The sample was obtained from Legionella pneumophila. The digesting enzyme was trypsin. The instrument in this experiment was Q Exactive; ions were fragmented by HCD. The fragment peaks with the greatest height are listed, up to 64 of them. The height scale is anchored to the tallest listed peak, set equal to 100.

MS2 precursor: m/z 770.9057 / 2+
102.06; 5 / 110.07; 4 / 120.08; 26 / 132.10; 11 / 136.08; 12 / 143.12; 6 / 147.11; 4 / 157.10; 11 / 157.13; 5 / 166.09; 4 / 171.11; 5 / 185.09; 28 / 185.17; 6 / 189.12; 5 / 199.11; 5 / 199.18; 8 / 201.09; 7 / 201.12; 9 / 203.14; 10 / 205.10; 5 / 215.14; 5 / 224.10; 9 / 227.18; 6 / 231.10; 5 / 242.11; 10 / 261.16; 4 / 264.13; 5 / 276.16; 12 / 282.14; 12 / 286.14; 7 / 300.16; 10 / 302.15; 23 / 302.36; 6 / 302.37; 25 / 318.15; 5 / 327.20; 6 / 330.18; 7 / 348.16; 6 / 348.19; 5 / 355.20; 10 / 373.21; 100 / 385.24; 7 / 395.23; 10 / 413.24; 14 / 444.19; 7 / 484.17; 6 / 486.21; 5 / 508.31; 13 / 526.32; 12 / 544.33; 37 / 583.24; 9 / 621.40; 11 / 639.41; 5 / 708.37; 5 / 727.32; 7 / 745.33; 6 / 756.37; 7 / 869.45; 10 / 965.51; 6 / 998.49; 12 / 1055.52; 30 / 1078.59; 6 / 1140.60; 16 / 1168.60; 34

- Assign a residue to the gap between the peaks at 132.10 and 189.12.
  Spacing 57.02 -> glycine (G), residue mass 57.02.

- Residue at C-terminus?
  That is leucine or isoleucine (L/I).

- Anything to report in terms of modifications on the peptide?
  None to report.

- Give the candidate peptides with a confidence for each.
  AEFLASHLEGLPSGL (0.99)

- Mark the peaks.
  - imm(E), 102.06
- imm(H), 110.07
- imm(F), 120.08
- y1, 132.10
- y2-H2O, 171.11
- y2, 189.12
- b2, 201.09
- internal PSG-H2O, 224.10
- internal PSG, 242.11
- y3, 276.16
- internal LEG-H2O, 282.14
- internal LEG, 300.16
- b3, 348.16
- y4-H2O, 355.20
- y4, 373.21
- internal LEGL, 413.24
- b7, 756.37
- b8, 869.45
- b9, 998.49
- b10, 1055.52
- a11, 1140.60
- b11, 1168.60

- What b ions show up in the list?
  b2, b3, b7, b8, b9, b10 and b11.

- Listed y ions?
  y1, y2, y3 and y4.

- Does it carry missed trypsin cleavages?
  Zero.

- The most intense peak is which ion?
  It is y4 at m/z 373.21: the last 4 residues (PSGL), charge 1+.